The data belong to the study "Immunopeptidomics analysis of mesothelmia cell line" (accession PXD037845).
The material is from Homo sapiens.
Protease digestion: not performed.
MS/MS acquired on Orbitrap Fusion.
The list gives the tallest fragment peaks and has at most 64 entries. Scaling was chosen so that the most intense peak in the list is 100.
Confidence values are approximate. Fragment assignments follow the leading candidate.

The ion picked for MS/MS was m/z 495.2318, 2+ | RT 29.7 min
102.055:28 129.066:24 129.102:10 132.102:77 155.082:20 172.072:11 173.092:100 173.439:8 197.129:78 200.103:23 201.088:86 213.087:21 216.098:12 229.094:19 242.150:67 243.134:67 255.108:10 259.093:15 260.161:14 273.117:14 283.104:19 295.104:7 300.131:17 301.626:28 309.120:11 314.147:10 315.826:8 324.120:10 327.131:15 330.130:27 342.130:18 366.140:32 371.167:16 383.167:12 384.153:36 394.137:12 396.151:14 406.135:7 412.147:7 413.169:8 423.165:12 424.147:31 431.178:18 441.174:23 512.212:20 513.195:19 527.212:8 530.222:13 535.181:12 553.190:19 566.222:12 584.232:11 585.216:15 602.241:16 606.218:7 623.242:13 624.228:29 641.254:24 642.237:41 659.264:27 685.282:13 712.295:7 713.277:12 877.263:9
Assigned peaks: 132.102 -> y1; 260.161 -> y2; 201.088 -> b2; 330.130 -> b3; 431.178 -> b4; 602.241 -> b6; 659.264 -> b7; 242.150 -> y2-H2O; 243.134 -> y2-NH3; 413.169 -> b4-H2O; 527.212 -> b5-H2O; 584.232 -> b6-H2O; 585.216 -> b6-NH3; 641.254 -> b7-H2O; 642.237 -> b7-NH3; 712.295 -> b8-H2O; 713.277 -> b8-NH3; 173.092 -> a2; 229.094 -> internal NGG; 300.131 -> internal NGGA; 314.147 -> internal GGAQ; 102.055 -> imm. E
Potential peptides:
1) AEETNGGAQI	almost certain
Modified residues: none
Precursor error: +2.9 ppm
Share of listed intensity explained: 49%
Bond coverage: 7 of 9
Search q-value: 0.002
Measured neutral mass: 988.449 Da